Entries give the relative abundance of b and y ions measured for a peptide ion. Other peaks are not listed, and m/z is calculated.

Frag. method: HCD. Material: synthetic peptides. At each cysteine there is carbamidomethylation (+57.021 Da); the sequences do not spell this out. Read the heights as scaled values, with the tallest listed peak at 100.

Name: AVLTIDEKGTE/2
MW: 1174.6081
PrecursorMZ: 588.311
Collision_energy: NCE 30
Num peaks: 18
148.060 23 y1
171.113 100 b2
249.108 4 y2
284.197 32 b3
306.130 1 y3
385.245 21 b4
396.193 7 y7++
434.225 21 y4
446.717 5 y8++
498.329 1 b5
503.259 12 y9++
563.267 27 y5
678.294 67 y6
791.378 66 y7
892.426 84 y8
927.515 1 b9
1005.510 47 y9
1028.562 6 b10

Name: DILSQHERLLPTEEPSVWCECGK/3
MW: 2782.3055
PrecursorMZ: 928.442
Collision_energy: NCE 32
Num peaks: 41
147.113 6 y1
204.134 11 y2
229.118 56 b2
342.202 16 b3
364.165 32 y3
429.234 6 b4
490.251 67 b8++
493.208 17 y4
546.793 87 b9++
561.739 35 y9++
603.336 40 b10++
651.862 3 b11++
653.238 42 y5
694.352 7 b6
702.386 5 b12++
766.907 12 b13++
789.832 19 y13++
823.394 5 b7
831.428 30 b14++
839.317 65 y6
923.471 6 b16++
938.386 16 y7
973.005 5 b17++
979.496 6 b8
980.966 5 y16++
1025.418 23 y8
1045.488 8 y17++
1092.580 12 b9
1114.017 19 y18++
1122.471 100 y9
1146.060 2 b19++
1178.047 5 y19++
1205.664 70 b10
1221.562 29 y20++
1251.513 13 y10
1278.104 11 y21++
1380.556 7 y11
1481.604 8 y12
1532.807 5 b13
1578.656 24 y13
1661.849 7 b14

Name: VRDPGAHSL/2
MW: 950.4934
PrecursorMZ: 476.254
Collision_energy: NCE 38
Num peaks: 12
110.071 100 imm H
132.102 7 y1
219.134 7 y2
256.177 5 b2
356.193 6 y3
367.191 10 b7++
371.204 40 b3
410.707 10 b8++
525.278 9 b5
581.304 5 y6
596.315 83 b6
733.374 5 b7

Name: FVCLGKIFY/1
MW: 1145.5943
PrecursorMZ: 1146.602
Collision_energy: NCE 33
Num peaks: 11
247.144 24 b2
329.150 5 y2
407.175 100 b3
520.259 18 b4
570.329 9 y4
577.280 13 b5
627.350 8 y5
705.375 13 b6
740.434 4 y6
818.459 51 b7
965.528 10 b8

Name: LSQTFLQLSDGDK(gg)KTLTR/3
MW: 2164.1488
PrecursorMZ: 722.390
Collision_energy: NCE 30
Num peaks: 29
175.119 10 y1
201.123 18 b2
276.167 7 y2
329.182 6 b3
389.251 5 y3
430.230 13 b4
430.769 22 y6++
488.283 3 y7++
490.298 20 y4
516.793 28 y8++
574.307 12 y9++
577.298 7 b5
617.823 51 y10++
674.365 67 y11++
690.382 5 b6
738.394 62 y12++
794.936 95 y13++
818.441 4 b7
860.531 15 y6
868.471 97 y14++
918.994 100 y15++
983.024 25 y16++
1026.540 38 y17++
1032.580 33 y8
1147.607 11 y9
1234.639 30 y10
1347.723 16 y11
1475.781 6 y12
1588.865 3 y13